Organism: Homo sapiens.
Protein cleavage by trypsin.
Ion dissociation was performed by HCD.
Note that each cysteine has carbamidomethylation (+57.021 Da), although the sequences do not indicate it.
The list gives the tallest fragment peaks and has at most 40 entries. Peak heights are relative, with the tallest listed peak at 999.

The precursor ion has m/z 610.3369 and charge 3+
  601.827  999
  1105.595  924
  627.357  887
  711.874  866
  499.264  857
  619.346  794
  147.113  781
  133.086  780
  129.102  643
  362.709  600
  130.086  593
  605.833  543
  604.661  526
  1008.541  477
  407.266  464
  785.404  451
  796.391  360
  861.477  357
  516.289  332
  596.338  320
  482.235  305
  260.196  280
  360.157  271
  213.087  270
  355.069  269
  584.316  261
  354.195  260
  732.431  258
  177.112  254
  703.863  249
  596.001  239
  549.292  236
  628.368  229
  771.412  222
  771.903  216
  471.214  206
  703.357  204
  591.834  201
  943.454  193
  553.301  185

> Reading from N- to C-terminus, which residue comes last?
Lysine, i.e. K.

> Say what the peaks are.
147.113 is y1 +K; 260.196 is y2 +I; 407.266 is y3 +F; 619.346 is y5 +PD; 732.431 is y6 +L; 861.477 is y7 +E; 1008.541 is y8 +F; 1105.595 is y9 +P; 553.301 is y9^2; 601.827 is y10^2 +P; 499.264 is b4; 627.357 is b5 +K; 362.709 is b6^2 +P; 549.292 is b9^2 +PFE; 605.833 is b10^2 +L; 711.874 is b12^2 +PD; 785.404 is b13^2 +F; 129.102 is y1-18; 130.086 is y1-17; 482.235 is b4-17; 354.195 is b6-17^2; 703.357 is b12-17^2; 604.661 is prec-17^3; 213.087 is int. PD; 360.157 is int. PDF; 703.863 is b12-17^2 M+1

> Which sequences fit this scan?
{"[Carbamyl]-RGIEKPPFELPDFIK": "high, 99%"}

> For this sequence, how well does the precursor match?
The computed m/z is 610.3367; the error is therefore +0.3 ppm.

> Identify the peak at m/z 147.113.
The annotation at m/z 147.113 is y1, which stands for the last residue (K), charge 1+.